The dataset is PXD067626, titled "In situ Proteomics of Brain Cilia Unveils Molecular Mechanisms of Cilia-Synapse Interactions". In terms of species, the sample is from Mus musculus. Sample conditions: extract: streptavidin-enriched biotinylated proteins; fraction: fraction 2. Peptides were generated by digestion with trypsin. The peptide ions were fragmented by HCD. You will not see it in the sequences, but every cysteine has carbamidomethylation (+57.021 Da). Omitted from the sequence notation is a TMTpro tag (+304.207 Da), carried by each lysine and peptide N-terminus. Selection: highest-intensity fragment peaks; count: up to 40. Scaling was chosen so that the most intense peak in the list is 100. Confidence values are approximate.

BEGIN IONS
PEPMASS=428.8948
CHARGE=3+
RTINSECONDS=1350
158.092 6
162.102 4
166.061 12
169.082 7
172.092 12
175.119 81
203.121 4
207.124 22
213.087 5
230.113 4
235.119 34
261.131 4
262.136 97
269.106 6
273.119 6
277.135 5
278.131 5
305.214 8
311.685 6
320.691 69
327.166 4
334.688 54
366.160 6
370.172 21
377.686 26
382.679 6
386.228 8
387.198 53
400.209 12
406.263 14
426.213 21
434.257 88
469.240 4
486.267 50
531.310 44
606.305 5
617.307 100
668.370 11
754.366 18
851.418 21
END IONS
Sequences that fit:
  EPHMVPDR: 0.99
PTMs: only the fixed ones
Chemical formula: C49[13C]7H90N14[15N]2O16S
Precursor error: +0.7 ppm
Matched intensity: 74%
Backbone bonds with an ion: 6 of 7
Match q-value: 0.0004
Organism: Mus musculus
Residues the ladder does not order: P6-D7
Fragment assignments: 175.119 is y1, 387.198 is y3, 486.267 is y4, 617.307 is y5, 754.366 is y6, 377.686 is y6 2+, 851.418 is y7, 426.213 is y7 2+, 434.257 is b1, 531.310 is b2, 668.370 is b3, 334.688 is b3 2+, 400.209 is b4 2+, 158.092 is y1-NH3, 273.119 is y2-NH3, 370.172 is y3-NH3, 469.240 is y4-NH3, 406.263 is a1, 207.124 is internal PH-CO, 213.087 is internal PD, 235.119 is internal PH, 269.106 is internal HM, 366.160 is internal PHM, 305.214 is tag ion